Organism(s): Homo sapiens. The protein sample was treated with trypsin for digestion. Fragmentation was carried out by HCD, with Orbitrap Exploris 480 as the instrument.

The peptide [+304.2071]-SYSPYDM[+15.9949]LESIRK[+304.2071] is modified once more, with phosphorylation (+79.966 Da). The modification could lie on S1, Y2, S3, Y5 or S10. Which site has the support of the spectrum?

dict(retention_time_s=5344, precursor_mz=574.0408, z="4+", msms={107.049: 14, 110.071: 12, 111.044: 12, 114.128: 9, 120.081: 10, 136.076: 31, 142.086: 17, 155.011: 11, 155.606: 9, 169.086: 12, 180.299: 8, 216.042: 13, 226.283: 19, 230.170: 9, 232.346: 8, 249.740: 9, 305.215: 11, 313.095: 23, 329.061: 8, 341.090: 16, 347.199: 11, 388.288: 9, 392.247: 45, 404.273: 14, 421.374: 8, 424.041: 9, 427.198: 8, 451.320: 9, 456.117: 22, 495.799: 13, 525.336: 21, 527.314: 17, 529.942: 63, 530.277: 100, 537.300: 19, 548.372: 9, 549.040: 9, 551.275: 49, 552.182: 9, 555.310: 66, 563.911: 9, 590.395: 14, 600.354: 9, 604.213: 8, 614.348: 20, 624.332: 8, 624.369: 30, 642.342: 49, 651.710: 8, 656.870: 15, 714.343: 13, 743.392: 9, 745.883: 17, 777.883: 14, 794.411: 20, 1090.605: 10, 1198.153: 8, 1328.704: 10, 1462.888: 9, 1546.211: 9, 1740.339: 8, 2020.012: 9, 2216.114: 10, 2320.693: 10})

[+304.2071]-SYSPY[+79.9663]DM[+15.9949]LESIRK[+304.2071], with Y5 as the site. Ion evidence (y10³⁺ at 551.275, b3 at 642.342 and y9²⁺ at 777.883) fits Y5, not S3. Y5, not Y2, is consistent with y10³⁺ at 551.275, b2 at 555.310 and b3 at 642.342. Ion evidence (y10³⁺ at 551.275, b2 at 555.310 and b3 at 642.342) fits Y5, not S1.

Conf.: confident
Marked peaks: 451.320 y1, 404.273 y4²⁺, 525.336 y6²⁺, 777.883 y9²⁺, 551.275 y10³⁺, 392.247 b1, 555.310 b2, 642.342 b3, 590.395 y2-NH3, 745.883 y9-CH4SO²⁺, 537.300 b2-H2O, 624.332 b3-H2O, 527.314 a2, 614.348 a3, 456.117 PY[+79.9663]D internal, 136.076 Imm-Y, 216.042 Imm-Y(ph), 305.215 intact tag